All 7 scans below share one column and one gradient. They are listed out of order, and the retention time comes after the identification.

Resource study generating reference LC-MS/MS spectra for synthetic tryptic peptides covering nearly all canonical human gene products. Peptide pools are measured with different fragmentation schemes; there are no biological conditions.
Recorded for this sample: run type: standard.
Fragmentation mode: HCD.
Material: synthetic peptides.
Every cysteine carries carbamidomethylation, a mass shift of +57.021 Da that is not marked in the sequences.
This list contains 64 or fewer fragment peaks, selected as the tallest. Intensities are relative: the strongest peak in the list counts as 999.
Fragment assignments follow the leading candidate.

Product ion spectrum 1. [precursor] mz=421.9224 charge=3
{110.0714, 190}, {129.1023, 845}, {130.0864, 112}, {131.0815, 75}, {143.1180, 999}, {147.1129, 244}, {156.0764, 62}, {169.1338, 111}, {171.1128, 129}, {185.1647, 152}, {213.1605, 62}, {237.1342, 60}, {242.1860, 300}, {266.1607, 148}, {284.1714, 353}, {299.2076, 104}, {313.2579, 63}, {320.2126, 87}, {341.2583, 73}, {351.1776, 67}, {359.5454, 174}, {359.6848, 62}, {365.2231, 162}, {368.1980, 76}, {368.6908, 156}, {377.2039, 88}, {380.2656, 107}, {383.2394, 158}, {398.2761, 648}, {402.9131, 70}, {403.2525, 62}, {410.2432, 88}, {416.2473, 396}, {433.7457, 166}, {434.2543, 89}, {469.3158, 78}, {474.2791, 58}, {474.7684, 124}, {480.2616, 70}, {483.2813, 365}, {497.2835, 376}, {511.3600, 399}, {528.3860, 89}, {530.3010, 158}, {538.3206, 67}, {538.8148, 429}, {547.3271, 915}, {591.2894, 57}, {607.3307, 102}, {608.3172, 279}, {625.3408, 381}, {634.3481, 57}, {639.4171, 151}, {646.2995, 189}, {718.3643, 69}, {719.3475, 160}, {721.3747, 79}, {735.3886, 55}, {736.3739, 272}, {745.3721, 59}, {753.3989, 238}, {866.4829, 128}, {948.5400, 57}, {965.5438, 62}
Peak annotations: y1 +K = 147.1129 | y2 +H = 284.1714 | y3 +V = 383.2394 | y4 +N = 497.2835 | y5 +Q = 625.3408 | y6 +Q = 753.3989 | y6 2+ = 377.2039 | y7 +I = 866.4829 | y7 2+ = 433.7457 | y8 +V = 965.5438 | y8 2+ = 483.2813 | y9 2+ +K = 547.3271 | y9 3+ = 365.2231 | y10 3+ +L = 402.9131 | b2 +GL = 171.1128 | b3 +K = 299.2076 | b4 +V = 398.2761 | b5 +I = 511.3600 | b6 +Q = 639.4171 | b6 2+ = 320.2126 | y1-H2O = 129.1023 | y1-NH3 = 130.0864 | y2-H2O = 266.1607 | y5-NH3 = 608.3172 | y6-NH3 = 736.3739 | y6-NH3 2+ = 368.6908 | y8-NH3 2+ = 474.7684 | y9-NH3 2+ = 538.8148 | b4-H2O = 380.2656 | a2 = 143.1180 | prec-NH3 3+ = 416.2473 | internal VI-CO = 185.1647 | internal VI = 213.1605 | internal VH = 237.1342 | internal LK = 242.1860 | internal NVH = 351.1776 | internal KVIQ = 469.3158 | Imm-H = 110.0714
Proposed peptide: GLKVIQQNVHK
Est. probability: 0.99
Next best: n/a
tR = 19.1 min

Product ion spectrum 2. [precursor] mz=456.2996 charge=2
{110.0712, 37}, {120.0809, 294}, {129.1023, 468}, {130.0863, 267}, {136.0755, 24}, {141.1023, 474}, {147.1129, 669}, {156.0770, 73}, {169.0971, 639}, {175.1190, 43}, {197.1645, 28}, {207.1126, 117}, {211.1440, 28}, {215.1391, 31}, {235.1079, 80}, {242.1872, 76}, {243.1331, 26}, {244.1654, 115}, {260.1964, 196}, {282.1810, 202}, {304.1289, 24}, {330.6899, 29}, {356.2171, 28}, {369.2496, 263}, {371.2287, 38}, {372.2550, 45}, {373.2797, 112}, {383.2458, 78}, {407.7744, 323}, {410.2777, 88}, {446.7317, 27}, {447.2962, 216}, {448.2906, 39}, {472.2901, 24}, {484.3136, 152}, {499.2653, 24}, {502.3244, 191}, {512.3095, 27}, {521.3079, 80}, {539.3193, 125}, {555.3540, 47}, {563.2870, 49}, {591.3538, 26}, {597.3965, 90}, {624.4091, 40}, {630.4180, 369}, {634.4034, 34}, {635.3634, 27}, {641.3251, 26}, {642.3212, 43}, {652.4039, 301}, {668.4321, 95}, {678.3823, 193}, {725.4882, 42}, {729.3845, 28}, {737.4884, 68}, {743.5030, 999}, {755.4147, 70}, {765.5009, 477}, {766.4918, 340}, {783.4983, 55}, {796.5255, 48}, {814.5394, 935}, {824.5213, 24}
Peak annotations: y1 +K = 147.1129 | y2 +L = 260.1964 | y3 +L = 373.2797 | y4 +E = 502.3244 | y5 +K = 630.4180 | y6 +L = 743.5030 | y6 2+ = 372.2550 | y7 +A = 814.5394 | y7 2+ = 407.7744 | b2 +PA = 169.0971 | b3 +L = 282.1810 | b4 +K = 410.2777 | b5 +E = 539.3193 | b6 +L = 652.4039 | b7 2+ +L = 383.2458 | y1-H2O = 129.1023 | y1-NH3 = 130.0863 | y2-H2O = 242.1872 | y4-H2O = 484.3136 | y6-H2O = 725.4882 | y7-H2O = 796.5255 | b5-H2O = 521.3079 | a2 = 141.1023 | a6 = 624.4091 | prec-H2O 2+ = 447.2962 | internal EL-CO = 215.1391 | internal EL = 243.1331 | internal ELL = 356.2171 | internal LKE = 371.2287
Proposed peptide: PALKELLK
Est. probability: 0.99
Next best: n/a
tR = 31.2 min

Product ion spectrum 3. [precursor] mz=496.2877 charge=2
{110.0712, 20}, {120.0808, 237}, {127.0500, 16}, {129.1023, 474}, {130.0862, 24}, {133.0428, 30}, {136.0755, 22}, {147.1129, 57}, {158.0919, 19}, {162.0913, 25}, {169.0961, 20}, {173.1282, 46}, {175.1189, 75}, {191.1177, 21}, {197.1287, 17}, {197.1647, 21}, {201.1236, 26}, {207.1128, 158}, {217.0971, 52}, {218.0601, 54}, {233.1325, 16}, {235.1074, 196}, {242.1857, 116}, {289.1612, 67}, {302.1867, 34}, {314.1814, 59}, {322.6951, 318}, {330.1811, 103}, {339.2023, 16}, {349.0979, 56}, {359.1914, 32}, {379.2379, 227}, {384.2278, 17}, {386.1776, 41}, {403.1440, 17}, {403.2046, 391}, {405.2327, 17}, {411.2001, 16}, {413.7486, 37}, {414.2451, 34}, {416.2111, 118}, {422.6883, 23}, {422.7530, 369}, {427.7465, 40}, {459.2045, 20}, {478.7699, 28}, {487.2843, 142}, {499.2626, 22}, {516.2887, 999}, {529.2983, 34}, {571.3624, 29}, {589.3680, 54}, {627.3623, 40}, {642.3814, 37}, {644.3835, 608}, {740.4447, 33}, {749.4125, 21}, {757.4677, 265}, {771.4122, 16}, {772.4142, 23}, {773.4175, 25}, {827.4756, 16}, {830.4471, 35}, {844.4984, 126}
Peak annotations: y1 +R = 175.1189 | y3 +GG = 289.1612 | y4 +N = 403.2046 | y5 +L = 516.2887 | y6 +K = 644.3835 | y6 2+ = 322.6951 | y7 +L = 757.4677 | y7 2+ = 379.2379 | y8 +S = 844.4984 | y8 2+ = 422.7530 | b2 +FS = 235.1074 | b5 +LKL = 589.3680 | y1-NH3 = 158.0919 | y4-NH3 = 386.1776 | y5-NH3 = 499.2626 | y6-NH3 = 627.3623 | y6-NH3 2+ = 314.1814 | y7-NH3 = 740.4447 | y8-NH3 = 827.4756 | y8-H2O 2+ = 413.7486 | b2-H2O = 217.0971 | b3-H2O = 330.1811 | b5-H2O = 571.3624 | a2 = 207.1128 | prec-H2O 2+ = 487.2843 | internal SL-CO = 173.1282 | internal SL = 201.1236 | internal LK = 242.1857 | Imm-F = 120.0808
Proposed peptide: FSLKLNGGR
Est. probability: 0.99
Next best: n/a
Looks chimeric with: CGMLIGPDK, charge 2, m/z 495.74; its peaks: y1 = 147.1129 | b2 = 218.0601 | b3 = 349.0979 | y3 = 359.1914 | y4 = 416.2111 | y5 = 529.2983 | y6 = 642.3814 | y7 = 773.4175 | y8 = 830.4471
tR = 31.2 min

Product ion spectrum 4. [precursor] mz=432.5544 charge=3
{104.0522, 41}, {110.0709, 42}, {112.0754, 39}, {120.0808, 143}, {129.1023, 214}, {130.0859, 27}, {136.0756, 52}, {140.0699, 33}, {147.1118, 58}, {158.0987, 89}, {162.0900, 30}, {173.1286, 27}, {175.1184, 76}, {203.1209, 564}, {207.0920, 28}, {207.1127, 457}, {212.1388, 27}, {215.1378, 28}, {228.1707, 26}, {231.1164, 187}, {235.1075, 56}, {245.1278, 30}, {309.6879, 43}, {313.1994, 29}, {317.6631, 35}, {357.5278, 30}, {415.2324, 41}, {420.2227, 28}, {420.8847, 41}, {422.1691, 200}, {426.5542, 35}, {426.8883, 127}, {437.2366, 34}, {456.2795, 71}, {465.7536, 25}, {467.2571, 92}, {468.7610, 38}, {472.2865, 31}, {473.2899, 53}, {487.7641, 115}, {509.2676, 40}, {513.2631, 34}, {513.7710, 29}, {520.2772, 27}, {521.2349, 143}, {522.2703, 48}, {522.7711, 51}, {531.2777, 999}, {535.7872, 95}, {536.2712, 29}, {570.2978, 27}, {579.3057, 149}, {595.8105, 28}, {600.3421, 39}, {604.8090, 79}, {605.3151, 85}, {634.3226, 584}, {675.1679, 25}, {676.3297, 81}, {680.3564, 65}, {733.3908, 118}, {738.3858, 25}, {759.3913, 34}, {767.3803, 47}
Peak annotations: y1 +R = 175.1184 | y7 2+ = 437.2366 | y8 2+ +T = 487.7641 | y9 2+ +S = 531.2777 | y10 2+ +F = 604.8090 | b2 +SF = 235.1075 | y9-H2O 2+ = 522.2703 | y10-H2O 2+ = 595.8105 | a2 = 207.1127 | prec-H2O 3+ = 426.5542 | Imm-F = 120.0808 | y9-H2O 2+ isotope = 522.7711 | y10 2+ isotope = 605.3151
Proposed peptide: SFSTWRASTPR
Est. probability: 0.90
Next best: n/a
tR = 26.9 min

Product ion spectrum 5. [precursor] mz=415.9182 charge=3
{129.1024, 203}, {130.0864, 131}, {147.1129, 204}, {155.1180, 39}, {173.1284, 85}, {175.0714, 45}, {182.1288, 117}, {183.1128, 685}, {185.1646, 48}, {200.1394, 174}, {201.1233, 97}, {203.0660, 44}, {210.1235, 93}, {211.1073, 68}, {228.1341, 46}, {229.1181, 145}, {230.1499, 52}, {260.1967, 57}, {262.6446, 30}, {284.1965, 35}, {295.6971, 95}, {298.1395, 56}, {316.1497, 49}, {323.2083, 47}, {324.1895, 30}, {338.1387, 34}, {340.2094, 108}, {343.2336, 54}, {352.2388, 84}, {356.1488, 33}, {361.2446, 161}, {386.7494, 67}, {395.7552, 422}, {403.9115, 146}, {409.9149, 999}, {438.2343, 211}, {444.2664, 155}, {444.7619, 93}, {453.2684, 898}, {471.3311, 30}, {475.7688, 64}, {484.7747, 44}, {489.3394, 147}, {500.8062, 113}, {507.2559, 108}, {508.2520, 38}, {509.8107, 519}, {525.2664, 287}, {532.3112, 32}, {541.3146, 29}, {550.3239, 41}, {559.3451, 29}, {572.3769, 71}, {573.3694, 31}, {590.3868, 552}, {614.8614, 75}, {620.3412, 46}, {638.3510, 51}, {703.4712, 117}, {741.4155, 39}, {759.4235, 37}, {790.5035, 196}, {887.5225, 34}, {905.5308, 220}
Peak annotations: y1 +K = 147.1129 | y2 +L = 260.1967 | y3 +T = 361.2446 | y4 +K = 489.3394 | y5 +T = 590.3868 | y5 2+ = 295.6971 | y6 +L = 703.4712 | y6 2+ = 352.2388 | y7 +S = 790.5035 | y7 2+ = 395.7552 | y8 +D = 905.5308 | y8 2+ = 453.2684 | y9 2+ +I = 509.8107 | y9 3+ = 340.2094 | y10 2+ +V = 559.3451 | b2 +QV = 228.1341 | b10 2+ = 550.3239 | y1-H2O = 129.1024 | y1-NH3 = 130.0864 | y3-H2O = 343.2336 | y4-H2O = 471.3311 | y5-H2O = 572.3769 | y7-H2O 2+ = 386.7494 | y8-H2O = 887.5225 | y8-H2O 2+ = 444.2664 | y9-H2O 2+ = 500.8062 | b2-H2O = 210.1235 | b2-NH3 = 211.1073 | b3-H2O = 323.2083 | b3-NH3 = 324.1895 | b4-H2O = 438.2343 | b5-H2O = 525.2664 | b6-H2O = 638.3510 | b9-H2O 2+ = 484.7747 | b10-H2O 2+ = 541.3146 | a2 = 200.1394 | prec-H2O 3+ = 409.9149 | internal SL-CO = 173.1284 | internal DS-CO = 175.0714 | internal SL-H2O = 183.1128 | internal SL = 201.1233 | internal DS = 203.0660 | internal ID = 229.1181 | internal TK = 230.1499 | internal IDS-H2O = 298.1395 | internal IDS = 316.1497
Proposed peptide: QVIDSLTKTLK
Est. probability: 0.99
Next best: n/a
tR = 34.8 min

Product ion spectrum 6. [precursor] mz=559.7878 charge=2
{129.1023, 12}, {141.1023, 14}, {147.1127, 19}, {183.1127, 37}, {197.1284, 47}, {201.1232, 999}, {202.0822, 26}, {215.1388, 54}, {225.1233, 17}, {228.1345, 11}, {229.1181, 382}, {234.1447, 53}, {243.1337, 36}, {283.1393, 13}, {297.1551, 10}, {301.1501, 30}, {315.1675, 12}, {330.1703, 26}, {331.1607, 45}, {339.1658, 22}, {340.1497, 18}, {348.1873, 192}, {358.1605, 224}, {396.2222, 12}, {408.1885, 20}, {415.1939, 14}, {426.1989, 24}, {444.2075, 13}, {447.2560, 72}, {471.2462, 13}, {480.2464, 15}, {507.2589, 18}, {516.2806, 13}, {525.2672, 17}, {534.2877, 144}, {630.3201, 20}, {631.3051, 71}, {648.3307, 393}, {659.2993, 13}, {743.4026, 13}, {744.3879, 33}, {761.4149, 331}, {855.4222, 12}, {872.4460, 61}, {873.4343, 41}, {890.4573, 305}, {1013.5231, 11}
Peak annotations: y1 +K = 147.1127 | y2 +S = 234.1447 | y3 +N = 348.1873 | y4 +V = 447.2560 | y5 +S = 534.2877 | y6 +N = 648.3307 | y7 +I = 761.4149 | y8 +E = 890.4573 | b2 +DL = 229.1181 | b3 +E = 358.1605 | b4 +I = 471.2462 | y1-H2O = 129.1023 | y3-NH3 = 331.1607 | y5-H2O = 516.2806 | y6-H2O = 630.3201 | y6-NH3 = 631.3051 | y7-H2O = 743.4026 | y7-NH3 = 744.3879 | y8-H2O = 872.4460 | y8-NH3 = 873.4343 | b3-H2O = 340.1497 | a2 = 201.1232 | internal NS = 202.0822 | internal LE-CO = 215.1388 | internal LE-H2O = 225.1233 | internal IN = 228.1345 | internal LE = 243.1337 | internal NSV-H2O = 283.1393 | internal INS-H2O = 297.1551 | internal NSV = 301.1501 | internal INS = 315.1675 | internal NSVN = 415.1939 | internal EINS = 444.2075
Proposed peptide: DLEINSVNSK
Est. probability: 0.99
Next best: n/a
tR = 27.6 min

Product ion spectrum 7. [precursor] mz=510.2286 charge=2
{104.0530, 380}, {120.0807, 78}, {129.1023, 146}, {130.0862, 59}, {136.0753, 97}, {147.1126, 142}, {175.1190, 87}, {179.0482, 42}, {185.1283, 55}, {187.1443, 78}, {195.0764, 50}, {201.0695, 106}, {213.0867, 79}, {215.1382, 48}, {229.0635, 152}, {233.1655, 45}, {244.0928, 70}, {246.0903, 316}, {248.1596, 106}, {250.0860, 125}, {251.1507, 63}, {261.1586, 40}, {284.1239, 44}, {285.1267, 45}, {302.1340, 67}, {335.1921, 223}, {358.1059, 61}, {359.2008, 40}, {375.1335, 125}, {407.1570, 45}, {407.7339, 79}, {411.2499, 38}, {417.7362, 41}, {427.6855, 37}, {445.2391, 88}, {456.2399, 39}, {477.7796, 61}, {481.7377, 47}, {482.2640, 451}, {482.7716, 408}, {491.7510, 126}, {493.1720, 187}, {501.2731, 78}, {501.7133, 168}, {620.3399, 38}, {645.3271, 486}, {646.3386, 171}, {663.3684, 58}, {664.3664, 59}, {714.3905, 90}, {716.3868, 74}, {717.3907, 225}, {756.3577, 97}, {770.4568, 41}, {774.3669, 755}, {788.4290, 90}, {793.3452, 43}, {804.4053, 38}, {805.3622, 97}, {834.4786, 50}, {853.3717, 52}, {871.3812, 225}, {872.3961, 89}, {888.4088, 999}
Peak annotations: y1 +K = 147.1126 | y2 +T = 248.1596 | y3 +S = 335.1921 | y4 +F = 482.2640 | y5 +Y = 645.3271 | y6 +E = 774.3669 | y7 +N = 888.4088 | b2 +MN = 246.0903 | b3 +E = 375.1335 | y1-H2O = 129.1023 | y1-NH3 = 130.0862 | y6-H2O = 756.3577 | y7-NH3 = 871.3812 | b2-NH3 = 229.0635 | b3-NH3 = 358.1059 | prec-NH3 2+ = 501.7133 | internal NE = 244.0928 | internal NEY = 407.1570 | Imm-M = 104.0530 | Imm-F = 120.0807 | Imm-Y = 136.0753
Proposed peptide: MNEYFSTK
Est. probability: 0.99
Next best: n/a
tR = 27.6 min